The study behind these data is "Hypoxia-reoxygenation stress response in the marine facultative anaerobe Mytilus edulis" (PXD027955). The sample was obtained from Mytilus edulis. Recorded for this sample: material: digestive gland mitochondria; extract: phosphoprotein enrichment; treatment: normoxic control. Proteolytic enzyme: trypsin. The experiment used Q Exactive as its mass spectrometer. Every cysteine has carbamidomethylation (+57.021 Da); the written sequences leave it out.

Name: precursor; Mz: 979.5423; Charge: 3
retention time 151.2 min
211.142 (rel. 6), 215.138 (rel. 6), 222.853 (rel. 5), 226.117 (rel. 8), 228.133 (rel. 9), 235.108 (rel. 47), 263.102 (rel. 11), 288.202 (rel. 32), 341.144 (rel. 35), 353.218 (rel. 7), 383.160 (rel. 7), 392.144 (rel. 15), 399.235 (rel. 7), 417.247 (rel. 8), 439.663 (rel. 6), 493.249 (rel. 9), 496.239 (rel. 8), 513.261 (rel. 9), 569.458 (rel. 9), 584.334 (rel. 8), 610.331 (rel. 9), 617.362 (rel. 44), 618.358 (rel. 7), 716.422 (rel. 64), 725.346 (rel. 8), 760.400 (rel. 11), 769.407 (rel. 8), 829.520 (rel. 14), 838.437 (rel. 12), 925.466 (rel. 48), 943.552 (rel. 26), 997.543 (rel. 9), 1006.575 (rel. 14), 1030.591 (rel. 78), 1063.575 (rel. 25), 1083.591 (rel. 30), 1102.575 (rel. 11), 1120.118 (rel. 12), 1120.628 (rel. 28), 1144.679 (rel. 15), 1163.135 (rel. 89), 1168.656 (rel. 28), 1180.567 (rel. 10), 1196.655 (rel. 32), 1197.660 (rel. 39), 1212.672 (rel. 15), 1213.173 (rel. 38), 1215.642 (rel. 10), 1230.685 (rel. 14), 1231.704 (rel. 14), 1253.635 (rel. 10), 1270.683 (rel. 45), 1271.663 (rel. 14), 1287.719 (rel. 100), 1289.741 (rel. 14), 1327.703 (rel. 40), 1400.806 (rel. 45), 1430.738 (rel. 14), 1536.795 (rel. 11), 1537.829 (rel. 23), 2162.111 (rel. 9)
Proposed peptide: LGLNDVSLDRLPQDIGSLSNLVSLELR, probability 99%
Formula: C127H218N36O43
Monoisotopic mass: 2935.5978 Da
Precursor mass error: +2.5 ppm
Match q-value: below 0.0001
Stretches of unproven order: L1-D5, S7-R10, P12-D14, S17-L18, S23-L24, L26-R27
Fragment annotation: int LP = 211.142 | int PQ = 226.117 | int LN = 228.133 | y2 = 288.202 | int PQD = 341.144 | y3-H2O = 399.235 | y3 = 417.247 | b5-NH3 = 496.239 | b5 = 513.261 | y5 = 617.362 | y6 = 716.422 | b14-NH3^2 = 760.400 | y7 = 829.520 | y8 = 943.552 | b19^2 = 997.543 | y9 = 1030.591 | b10 = 1083.591 | b21-NH3^2 = 1102.575 | y21^2 = 1163.135 | b11 = 1196.655 | b11 13C = 1197.660 | y22^2 = 1212.672 | y22^2 13C = 1213.173 | y11 = 1230.685 | y12-NH3 = 1270.683 | y12 = 1287.719 | y13 = 1400.806 | b14 = 1536.795